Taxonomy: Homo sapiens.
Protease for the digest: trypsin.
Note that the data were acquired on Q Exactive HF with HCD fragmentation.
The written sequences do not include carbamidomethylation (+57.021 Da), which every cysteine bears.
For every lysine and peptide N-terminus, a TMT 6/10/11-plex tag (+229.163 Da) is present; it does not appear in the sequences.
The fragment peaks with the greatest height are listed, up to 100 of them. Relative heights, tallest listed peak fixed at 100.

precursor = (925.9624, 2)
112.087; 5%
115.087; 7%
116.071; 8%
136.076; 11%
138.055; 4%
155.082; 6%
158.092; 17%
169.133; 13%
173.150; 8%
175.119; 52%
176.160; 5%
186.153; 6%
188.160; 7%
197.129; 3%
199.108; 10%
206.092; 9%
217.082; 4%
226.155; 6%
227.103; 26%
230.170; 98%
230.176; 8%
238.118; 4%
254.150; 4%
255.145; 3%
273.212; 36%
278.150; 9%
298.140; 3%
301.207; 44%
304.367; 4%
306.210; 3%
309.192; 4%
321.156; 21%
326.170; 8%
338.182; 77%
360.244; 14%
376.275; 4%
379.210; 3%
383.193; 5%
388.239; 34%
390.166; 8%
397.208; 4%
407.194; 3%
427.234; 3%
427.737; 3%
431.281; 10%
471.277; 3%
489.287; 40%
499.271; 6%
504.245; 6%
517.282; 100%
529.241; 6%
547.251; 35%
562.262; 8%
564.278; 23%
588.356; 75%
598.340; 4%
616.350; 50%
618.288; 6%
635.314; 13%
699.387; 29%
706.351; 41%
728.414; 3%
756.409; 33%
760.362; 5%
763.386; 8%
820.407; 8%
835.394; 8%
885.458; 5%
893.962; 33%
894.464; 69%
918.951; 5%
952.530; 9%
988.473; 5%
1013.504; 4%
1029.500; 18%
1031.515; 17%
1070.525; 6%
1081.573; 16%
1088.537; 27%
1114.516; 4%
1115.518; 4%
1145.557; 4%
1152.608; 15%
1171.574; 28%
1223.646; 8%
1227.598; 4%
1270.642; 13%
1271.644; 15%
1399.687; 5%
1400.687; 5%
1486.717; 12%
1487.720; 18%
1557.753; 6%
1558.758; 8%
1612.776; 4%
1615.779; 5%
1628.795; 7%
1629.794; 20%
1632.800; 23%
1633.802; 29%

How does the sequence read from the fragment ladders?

In neutral form, the 2+ precursor at m/z 925.9624 has a mass of 1849.910 Da.

Beginning at water plus a proton (19.018), read the y ions from the C-terminus:
y1 175.119: +156.101 = R
y2 338.182: +163.063 = Y
y4 564.278: +226.096 = possibly E + P
y5 635.314: +71.036 = A
y6 706.351: +71.037 = A
y7 835.394: +129.043 = E
y9 1031.515: +196.121 = possibly P + V
y10 1088.537: +57.022 = G
From the final y ion to the whole peptide (MH+): 762.38 = a stretch of undetermined residues

b ladder from the N-terminus, baseline proton = 1.007:
b1 301.207: +300.200 = A with the terminal +229.16
b2 388.239: +87.032 = S
b3 517.282: +129.043 = E
b4 616.350: +99.068 = V
b5 763.386: +147.036 = M(+15.99)
b6 820.407: +57.021 = G

Partial sequence: ASEVM(ox)G<gap 196.121>EAA<gap 226.096>YR.

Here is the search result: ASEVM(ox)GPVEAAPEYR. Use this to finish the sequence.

PV weighs 196.121, for the gap of 196.121.
PE weighs 226.095, for the gap of 226.096.
Peptide mass: 1849.908 Da (calculated).

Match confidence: very strong
Fragment assignments:
immonium R-NH3: 112.09
immonium Y: 136.08
int(GP): 155.08
y1-NH3: 158.09
int(PV-CO): 169.13
y1: 175.12
int(PV): 197.13
int(PE-CO): 199.11
int(SE): 217.08
int(PE): 227.10
intact tag: 230.17
int(GPV): 254.15
a1: 273.21
int(APE): 298.14
b1: 301.21
y2-NH3: 321.16
int(PVE): 326.17
y2: 338.18
a2: 360.24
int(GPVE): 383.19
b2: 388.24
int(PEY): 390.17
int(PVEA): 397.21
a3: 489.29
b3-H2O: 499.27
b3: 517.28
y4-NH3: 547.25
y4: 564.28
a4: 588.36
b4-H2O: 598.34
b4: 616.35
y11++: 618.29
y5: 635.31
b5-CH4SO: 699.39
y6: 706.35
b6-CH4SO: 756.41
b5: 763.39
b6: 820.41
y7: 835.39
p-CH4SO++: 893.96
p-CH4SO++ 13C: 894.46
b8-CH4SO: 952.53
y9-H2O: 1013.50
y9: 1031.52
y10-H2O: 1070.53
b9-CH4SO: 1081.57
y10: 1088.54
b10-CH4SO: 1152.61
y11-CH4SO: 1171.57
b11-CH4SO: 1223.65
y12-CH4SO: 1270.64
y12-CH4SO 13C: 1271.64
y13-CH4SO: 1399.69
y13-CH4SO 13C: 1400.69
y14-CH4SO: 1486.72
y14-CH4SO 13C: 1487.72